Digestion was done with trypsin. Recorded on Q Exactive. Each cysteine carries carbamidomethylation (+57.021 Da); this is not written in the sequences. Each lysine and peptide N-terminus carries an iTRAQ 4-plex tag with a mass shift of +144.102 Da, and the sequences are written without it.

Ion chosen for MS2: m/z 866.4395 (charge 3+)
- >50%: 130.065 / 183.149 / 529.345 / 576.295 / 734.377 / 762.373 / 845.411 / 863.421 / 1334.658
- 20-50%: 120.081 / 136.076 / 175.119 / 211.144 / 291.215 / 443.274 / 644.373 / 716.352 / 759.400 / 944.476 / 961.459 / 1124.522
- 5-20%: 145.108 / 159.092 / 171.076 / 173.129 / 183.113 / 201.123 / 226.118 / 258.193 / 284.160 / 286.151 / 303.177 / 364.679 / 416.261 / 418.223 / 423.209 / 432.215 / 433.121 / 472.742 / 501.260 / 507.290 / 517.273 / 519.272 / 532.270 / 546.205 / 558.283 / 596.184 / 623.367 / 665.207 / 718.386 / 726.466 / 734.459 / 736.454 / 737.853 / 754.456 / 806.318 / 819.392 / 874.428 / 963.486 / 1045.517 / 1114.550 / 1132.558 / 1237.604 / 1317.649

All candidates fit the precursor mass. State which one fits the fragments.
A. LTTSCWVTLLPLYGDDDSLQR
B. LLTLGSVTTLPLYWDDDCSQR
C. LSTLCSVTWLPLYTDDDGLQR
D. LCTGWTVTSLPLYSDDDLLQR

D = LCTGWTVTSLPLYSDDDLLQR.

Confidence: 99%
Labelled peaks: 175.12 y(1), 303.18 y(2), 416.26 y(3), 529.35 y(4), 644.37 y(5), 759.40 y(6), 874.43 y(7), 961.46 y(8), 1124.52 y(9), 1237.60 y(10), 1334.66 y(11), 258.19 b(1), 418.22 b(2), 519.27 b(3), 576.30 b(4), 762.37 b(5), 863.42 b(6), 286.15 y(2)-NH3, 501.26 b(3)-H2O, 558.28 b(4)-H2O, 845.41 b(6)-H2O, 944.48 b(7)-H2O, 1045.52 b(8)-H2O, 1132.56 b(9)-H2O, 734.38 a(5), 173.13 int(TV-CO), 183.11 int(TV-H2O), 183.15 int(LP-CO), 201.12 int(TV), 211.14 int(LP), 433.12 int(SDDD), 136.08 immonium Y, 159.09 immonium W, 145.11 whole tag